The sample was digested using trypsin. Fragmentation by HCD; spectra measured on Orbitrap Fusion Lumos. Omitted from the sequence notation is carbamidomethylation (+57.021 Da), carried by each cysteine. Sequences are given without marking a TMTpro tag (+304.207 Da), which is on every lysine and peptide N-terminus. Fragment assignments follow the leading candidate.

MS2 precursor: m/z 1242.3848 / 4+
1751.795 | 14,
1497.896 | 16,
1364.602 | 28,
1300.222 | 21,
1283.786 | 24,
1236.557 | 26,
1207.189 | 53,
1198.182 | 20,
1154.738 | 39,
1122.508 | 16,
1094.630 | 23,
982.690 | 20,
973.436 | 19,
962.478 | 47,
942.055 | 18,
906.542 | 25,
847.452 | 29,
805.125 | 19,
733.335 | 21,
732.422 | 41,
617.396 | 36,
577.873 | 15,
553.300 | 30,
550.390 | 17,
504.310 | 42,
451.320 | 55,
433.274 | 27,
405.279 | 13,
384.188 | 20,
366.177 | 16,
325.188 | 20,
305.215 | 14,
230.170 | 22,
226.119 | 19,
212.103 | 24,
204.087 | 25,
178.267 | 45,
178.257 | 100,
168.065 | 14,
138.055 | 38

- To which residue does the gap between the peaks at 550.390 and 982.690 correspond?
  Subtraction gives 432.300, which matches the residue mass of lysine (K) with a TMTpro tag (432.302).

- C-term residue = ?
  Lysine, symbol K.

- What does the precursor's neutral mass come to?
  4965.510 Da, the result of (m/z minus 1.00728) times 4.

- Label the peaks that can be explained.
  y1 at 451.32, y2 at 550.39, y3 at 982.69, y5 at 1154.74, y5 2+ at 577.87, y6 at 1283.79, y11 2+ at 906.54, y12 2+ at 942.06, y15 2+ at 1094.63, y17 2+ at 1207.19, y17 3+ at 805.13, y18 2+ at 1300.22, b1 at 433.27, b2 at 504.31, b3 at 617.40, b4 at 732.42, b5 at 847.45, b6 at 962.48, b7 at 1122.51, b8 at 1236.56, b9 at 1364.60, y17-H2O 2+ at 1198.18, a1 at 405.28, int(PQ) at 226.12, int(PQGT) at 384.19, tag ion at 305.22

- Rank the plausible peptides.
  QAIDDDCNQTGQM[Oxidation]TAGLLDWPQGTFASQVTLEGDKVK (0.99)

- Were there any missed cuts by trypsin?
  After K35; 1 in total.